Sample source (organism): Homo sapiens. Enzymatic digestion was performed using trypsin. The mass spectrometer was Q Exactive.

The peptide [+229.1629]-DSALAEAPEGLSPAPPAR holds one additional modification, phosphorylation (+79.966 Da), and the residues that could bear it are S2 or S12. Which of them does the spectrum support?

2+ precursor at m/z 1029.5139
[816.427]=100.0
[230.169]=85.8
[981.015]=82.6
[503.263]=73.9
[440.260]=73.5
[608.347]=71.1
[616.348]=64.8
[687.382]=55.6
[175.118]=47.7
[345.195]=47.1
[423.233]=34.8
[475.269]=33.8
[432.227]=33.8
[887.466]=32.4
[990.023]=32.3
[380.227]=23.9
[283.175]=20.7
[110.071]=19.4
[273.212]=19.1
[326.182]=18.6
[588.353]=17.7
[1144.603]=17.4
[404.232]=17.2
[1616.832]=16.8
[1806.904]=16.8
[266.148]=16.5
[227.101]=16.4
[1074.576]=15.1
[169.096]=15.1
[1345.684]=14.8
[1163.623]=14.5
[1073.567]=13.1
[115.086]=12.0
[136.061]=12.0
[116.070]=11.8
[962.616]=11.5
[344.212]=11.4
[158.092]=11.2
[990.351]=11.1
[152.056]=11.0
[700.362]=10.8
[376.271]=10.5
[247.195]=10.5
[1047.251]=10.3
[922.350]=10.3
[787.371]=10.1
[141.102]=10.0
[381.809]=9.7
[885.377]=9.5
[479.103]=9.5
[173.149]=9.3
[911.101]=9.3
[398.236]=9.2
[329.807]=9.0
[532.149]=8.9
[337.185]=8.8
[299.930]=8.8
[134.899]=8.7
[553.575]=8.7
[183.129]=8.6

Answer: S12 ([+229.1629]-DSALAEAPEGLS[+79.9663]PAPPAR). The fragment evidence, b3 at 503.263, b4 at 616.348 and b6 at 816.427, agrees with S12 but not with S2.

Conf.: 99%
Labelled peaks:
internal AP-CO	141.102
y1-NH3	158.092
internal AP	169.096
y1	175.118
internal PE	227.101
tag ion	230.169
internal PAP	266.148
y3-NH3	326.182
internal APPA	337.185
b1	345.195
a2	404.232
y4-NH3	423.233
b2	432.227
y4	440.260
a3	475.269
b3	503.263
a4	588.353
y6	608.347
b4	616.348
b5	687.382
b6	816.427
b7	887.466
y11-H3PO4	1073.567
y11-H3PO4 13C	1074.576
y12-H3PO4	1144.603